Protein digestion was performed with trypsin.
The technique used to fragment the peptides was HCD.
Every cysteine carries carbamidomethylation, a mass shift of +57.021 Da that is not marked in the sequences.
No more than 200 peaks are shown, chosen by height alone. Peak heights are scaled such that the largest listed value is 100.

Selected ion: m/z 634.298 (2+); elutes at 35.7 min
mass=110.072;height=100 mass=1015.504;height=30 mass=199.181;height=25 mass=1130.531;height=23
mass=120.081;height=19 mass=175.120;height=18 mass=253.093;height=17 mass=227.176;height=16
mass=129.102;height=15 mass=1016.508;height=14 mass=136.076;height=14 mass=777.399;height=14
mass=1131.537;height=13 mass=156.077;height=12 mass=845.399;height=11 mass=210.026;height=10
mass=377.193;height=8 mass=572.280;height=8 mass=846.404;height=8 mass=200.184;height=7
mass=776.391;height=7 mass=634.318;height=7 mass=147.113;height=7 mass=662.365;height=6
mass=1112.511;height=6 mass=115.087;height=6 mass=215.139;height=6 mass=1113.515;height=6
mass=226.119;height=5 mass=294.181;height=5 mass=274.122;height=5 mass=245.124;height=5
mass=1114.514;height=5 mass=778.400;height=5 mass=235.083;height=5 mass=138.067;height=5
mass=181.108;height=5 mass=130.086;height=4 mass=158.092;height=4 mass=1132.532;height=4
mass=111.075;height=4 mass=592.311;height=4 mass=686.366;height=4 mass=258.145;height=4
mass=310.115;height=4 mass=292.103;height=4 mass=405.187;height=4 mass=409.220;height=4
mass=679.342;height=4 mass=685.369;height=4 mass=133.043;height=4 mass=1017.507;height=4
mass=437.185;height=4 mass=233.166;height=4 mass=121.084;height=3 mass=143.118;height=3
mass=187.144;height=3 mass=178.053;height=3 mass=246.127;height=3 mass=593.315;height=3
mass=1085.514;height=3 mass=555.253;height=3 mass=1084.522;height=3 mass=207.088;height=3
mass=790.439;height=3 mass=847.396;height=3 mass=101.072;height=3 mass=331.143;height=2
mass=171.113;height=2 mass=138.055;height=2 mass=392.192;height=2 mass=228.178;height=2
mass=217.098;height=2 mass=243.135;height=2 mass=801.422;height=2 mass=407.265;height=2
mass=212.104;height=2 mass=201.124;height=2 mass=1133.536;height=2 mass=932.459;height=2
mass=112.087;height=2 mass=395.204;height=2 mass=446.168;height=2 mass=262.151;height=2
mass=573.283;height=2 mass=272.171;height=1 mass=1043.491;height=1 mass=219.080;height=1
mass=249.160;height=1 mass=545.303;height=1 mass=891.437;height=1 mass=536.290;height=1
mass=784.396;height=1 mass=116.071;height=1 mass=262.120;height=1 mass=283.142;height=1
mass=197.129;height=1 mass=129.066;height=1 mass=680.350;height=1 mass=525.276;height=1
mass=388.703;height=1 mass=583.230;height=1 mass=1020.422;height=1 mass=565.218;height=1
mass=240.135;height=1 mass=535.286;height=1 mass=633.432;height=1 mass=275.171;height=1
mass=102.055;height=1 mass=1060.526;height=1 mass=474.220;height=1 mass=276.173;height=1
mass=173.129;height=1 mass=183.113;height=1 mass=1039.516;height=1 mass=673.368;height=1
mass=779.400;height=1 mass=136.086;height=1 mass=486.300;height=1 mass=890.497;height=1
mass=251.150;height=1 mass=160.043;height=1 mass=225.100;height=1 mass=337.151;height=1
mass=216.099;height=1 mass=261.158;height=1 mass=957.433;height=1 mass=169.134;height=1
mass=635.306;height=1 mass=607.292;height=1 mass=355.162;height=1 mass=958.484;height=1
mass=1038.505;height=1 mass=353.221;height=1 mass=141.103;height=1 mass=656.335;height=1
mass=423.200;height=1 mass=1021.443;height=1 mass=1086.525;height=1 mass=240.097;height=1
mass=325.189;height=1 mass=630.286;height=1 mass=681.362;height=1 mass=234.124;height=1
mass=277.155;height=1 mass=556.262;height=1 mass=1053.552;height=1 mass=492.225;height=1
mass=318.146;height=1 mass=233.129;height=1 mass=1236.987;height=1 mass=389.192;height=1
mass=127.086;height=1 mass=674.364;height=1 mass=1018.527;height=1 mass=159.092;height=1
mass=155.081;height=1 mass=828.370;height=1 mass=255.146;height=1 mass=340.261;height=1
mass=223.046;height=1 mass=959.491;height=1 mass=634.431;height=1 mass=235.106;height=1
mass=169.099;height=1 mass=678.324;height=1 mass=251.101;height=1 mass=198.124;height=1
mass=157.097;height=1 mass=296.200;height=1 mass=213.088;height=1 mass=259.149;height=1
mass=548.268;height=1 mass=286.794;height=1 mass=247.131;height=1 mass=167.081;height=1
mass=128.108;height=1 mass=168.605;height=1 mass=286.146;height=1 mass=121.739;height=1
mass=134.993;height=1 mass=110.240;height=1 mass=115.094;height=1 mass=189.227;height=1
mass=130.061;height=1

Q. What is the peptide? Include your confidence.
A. HN(+0.98)GICIYFSR
Certainty: 99%

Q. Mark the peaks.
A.
110.072	imm H
111.075	imm H iso1
112.087	imm R-NH3
120.081	imm F
121.084	imm F iso1
133.043	imm C(cam)
136.076	imm Y
143.118	GI-CO internal
158.092	y1-NH3
171.113	GI internal
175.120	y1
225.100	a2
235.083	b2-H2O
245.124	y2-NH3
246.127	IC-CO internal
247.131	IC-CO internal iso1
249.160	IY-CO internal
253.093	b2
262.151	y2
274.122	IC internal
277.155	IY internal
292.103	b3-H2O
310.115	b3
331.143	GIC internal
392.192	y3-NH3
395.204	a4
405.187	b4-H2O
409.220	y3
423.200	b4
437.185	CIY internal
446.168	N(+0.98)GIC internal
555.253	y4-NH3
565.218	b5-H2O
572.280	y4
573.283	y4 iso1
583.230	b5
685.369	y5
828.370	y6-NH3
845.399	y6
846.404	y6 iso1
958.484	y7
959.491	y7 iso1
1015.504	y8
1016.508	y8 iso1
1017.507	y8 iso2
1112.511	y9-H2O
1113.515	y9-H2O iso1
1114.514	y9-H2O iso2
1130.531	y9
1131.537	y9 iso1
1132.532	y9 iso2
1133.536	y9 iso3